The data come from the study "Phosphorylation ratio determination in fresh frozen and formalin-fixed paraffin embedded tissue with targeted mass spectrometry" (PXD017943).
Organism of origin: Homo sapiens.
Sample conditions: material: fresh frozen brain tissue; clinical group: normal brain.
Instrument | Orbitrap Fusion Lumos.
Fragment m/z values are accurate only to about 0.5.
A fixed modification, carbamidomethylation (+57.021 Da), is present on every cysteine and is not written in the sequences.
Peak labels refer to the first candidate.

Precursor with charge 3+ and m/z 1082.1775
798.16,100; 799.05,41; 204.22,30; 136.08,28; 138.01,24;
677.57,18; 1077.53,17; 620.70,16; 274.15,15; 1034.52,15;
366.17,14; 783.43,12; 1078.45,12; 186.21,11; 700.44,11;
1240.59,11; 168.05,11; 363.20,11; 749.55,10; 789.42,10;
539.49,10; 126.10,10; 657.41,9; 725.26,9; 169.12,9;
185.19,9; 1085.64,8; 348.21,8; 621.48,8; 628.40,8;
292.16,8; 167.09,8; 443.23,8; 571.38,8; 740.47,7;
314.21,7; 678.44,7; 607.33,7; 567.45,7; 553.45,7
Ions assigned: -
First choice: not identified
Neutral mass: 3243.511 Da